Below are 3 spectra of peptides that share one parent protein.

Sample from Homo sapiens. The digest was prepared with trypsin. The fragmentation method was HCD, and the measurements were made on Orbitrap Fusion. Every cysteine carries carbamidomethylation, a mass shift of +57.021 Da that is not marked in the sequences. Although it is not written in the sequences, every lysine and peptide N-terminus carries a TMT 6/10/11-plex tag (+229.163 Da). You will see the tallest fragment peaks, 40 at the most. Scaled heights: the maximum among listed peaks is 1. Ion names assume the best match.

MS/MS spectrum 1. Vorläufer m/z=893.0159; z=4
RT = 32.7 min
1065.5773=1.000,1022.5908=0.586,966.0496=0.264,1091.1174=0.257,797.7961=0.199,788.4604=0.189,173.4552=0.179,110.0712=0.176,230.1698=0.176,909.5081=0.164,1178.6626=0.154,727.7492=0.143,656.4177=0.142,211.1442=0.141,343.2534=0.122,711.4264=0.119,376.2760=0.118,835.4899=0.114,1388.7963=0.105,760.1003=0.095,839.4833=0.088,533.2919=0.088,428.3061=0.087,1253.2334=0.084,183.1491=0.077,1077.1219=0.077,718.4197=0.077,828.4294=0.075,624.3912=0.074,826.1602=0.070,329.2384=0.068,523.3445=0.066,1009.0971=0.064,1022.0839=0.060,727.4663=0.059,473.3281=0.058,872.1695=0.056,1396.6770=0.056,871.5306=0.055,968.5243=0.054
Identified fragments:
376.2760 → y1
523.3445 → y2
624.3912 → y3
711.4264 → y4
839.4833 → y5
968.5243 → y6
1065.5773 → y7
533.2919 → y7(2+)
1178.6626 → y8
1388.7963 → y10
343.2534 → b1
828.4294 → b6
909.5081 → b12(2+)
966.0496 → b13(2+)
1022.5908 → b14(2+)
1091.1174 → b15(2+)
727.7492 → b15(3+)
760.1003 → b16(3+)
797.7961 → b17(3+)
835.4899 → b18(3+)
183.1491 → int(PI-28)
211.1442 → int(PI)
110.0712 → imm H
230.1698 → cleaved tag
Candidate: LPSGEDYNLKLELLHPIIPEQSTFK - 99%

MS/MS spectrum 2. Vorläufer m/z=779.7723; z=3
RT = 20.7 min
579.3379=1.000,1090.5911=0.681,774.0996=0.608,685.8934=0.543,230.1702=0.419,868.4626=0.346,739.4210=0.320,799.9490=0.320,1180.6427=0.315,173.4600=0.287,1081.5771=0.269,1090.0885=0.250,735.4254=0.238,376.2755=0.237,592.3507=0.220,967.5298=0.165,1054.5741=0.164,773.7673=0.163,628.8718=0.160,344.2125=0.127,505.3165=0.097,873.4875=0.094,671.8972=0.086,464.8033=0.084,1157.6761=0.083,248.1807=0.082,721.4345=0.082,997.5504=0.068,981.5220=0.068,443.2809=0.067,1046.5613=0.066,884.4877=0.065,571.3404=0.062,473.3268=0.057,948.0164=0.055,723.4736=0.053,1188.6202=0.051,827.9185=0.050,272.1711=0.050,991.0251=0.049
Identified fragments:
376.2755 → y1
505.3165 → y2
592.3507 → y3
739.4210 → y4
868.4626 → y5
967.5298 → y6
1081.5771 → y7
1180.6427 → y8
948.0164 → y12(2+)
997.5504 → y13(2+)
344.2125 → b1
443.2809 → b2
571.3404 → b3
464.8033 → b4(2+)
1157.6761 → b6
579.3379 → b6(2+)
628.8718 → b7(2+)
685.8934 → b8(2+)
735.4254 → b9(2+)
799.9490 → b10(2+)
873.4875 → b11(2+)
981.5220 → b13(2+)
773.7673 → precursor-18(3+)
774.0996 → precursor-17(3+)
230.1702 → cleaved tag
Candidate: NVQKNDVNVEFSEK - 99%

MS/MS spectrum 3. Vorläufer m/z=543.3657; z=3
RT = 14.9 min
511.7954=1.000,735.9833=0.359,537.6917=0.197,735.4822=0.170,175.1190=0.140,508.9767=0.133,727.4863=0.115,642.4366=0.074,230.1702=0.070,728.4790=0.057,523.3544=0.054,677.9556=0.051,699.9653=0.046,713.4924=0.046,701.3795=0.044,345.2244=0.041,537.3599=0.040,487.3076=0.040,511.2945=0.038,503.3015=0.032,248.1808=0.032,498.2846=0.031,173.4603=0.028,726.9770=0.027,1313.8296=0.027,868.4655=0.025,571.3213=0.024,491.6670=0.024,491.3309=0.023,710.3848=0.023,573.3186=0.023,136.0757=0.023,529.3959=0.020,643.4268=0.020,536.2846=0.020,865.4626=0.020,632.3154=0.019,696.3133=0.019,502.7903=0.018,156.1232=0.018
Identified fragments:
175.1190 → y1
345.2244 → y3
571.3213 → y5
643.4268 → y7(2+)
642.4366 → b5(2+)
677.9556 → b6(2+)
727.4863 → b7(2+)
537.3599 → precursor-18(3+)
537.6917 → precursor-17(3+)
230.1702 → cleaved tag
Candidate: LKKPEAVR - 99%

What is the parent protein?
Protein SGT1 homolog (SUGT1, Q9Y2Z0).

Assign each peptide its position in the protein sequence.
NVQKNDVNVEFSEK (191-204), LPSGEDYNLKLELLHPIIPEQSTFK (212-236), LKKPEAVR (246-253).

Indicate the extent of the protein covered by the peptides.
Of 365 residues, they cover 47 (13%).